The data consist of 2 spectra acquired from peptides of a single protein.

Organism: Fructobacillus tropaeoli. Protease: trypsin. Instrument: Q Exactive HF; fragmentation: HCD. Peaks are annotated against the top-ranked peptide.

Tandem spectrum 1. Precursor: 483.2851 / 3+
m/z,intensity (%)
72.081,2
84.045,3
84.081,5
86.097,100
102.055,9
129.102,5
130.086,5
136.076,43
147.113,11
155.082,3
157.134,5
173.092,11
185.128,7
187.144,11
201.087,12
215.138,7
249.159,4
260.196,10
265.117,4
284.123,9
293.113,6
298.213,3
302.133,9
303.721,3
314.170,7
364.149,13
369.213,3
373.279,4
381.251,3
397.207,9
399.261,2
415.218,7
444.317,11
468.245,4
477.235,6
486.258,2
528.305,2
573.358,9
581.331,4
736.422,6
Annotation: 147.11 [y1 +K], 260.20 [y2 +I], 373.28 [y3 +L], 187.14 [y3++], 444.32 [y4 +A], 573.36 [y5 +E], 736.42 [y6 +Y], 201.09 [b2 +AE], 302.13 [b3 +T], 415.22 [b4 +I], 528.31 [b5 +I], 129.10 [y1-H2O], 130.09 [y1-NH3], 284.12 [b3-H2O], 397.21 [b4-H2O], 581.33 [b6-H2O], 173.09 [a2], 157.13 [internal IA-CO], 185.13 [internal IA], 215.14 [internal TI], 265.12 [internal YE-CO], 293.11 [internal YE], 298.21 [internal IIA], 314.17 [internal EAL], 364.15 [internal YEA], 399.26 [internal TIIA], 477.24 [internal ALYE], 84.05 [immonium E-H2O], 84.08 [immonium K-NH3], 86.10 [immonium L/I], 102.06 [immonium E], 136.08 [immonium Y]
Top hit: AETIIALYEALIK (confidence 99%)

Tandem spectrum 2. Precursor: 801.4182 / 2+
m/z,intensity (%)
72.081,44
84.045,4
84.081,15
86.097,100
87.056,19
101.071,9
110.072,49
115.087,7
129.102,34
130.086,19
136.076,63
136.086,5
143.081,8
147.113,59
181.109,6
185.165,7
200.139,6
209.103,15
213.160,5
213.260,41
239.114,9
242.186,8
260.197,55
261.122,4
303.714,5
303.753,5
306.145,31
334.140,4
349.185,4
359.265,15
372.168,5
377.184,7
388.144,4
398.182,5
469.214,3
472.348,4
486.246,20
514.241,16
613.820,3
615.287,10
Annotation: 147.11 [y1 +K], 260.20 [y2 +I], 359.27 [y3 +V], 472.35 [y4 +L], 143.08 [b2 +AA], 306.15 [b3 +Y], 377.18 [b4 +A], 514.24 [b5 +H], 615.29 [b6 +T], 129.10 [y1-H2O], 130.09 [y1-NH3], 242.19 [y2-H2O], 115.09 [a2], 349.19 [a4], 486.25 [a5], 181.11 [internal AH-CO], 185.17 [internal LV-CO], 209.10 [internal AH], 213.16 [internal LV], 239.11 [internal HT], 372.17 [internal YAH], 72.08 [immonium V], 84.05 [immonium Q-NH3], 84.08 [immonium K-NH3], 86.10 [immonium L/I], 87.06 [immonium N], 101.07 [immonium Q], 110.07 [immonium H], 136.08 [immonium Y]
Top hit: AAYAHTTDGQNLVIK (confidence 99%)

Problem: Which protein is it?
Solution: Nicotinamide phosphoribosyltransferase (FTRO_0012270, A0A3F3GWP9).

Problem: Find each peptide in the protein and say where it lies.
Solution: AETIIALYEALIK (339-351), AAYAHTTDGQNLVIK (383-397).

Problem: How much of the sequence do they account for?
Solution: 28 of 463 amino acid residues (6%).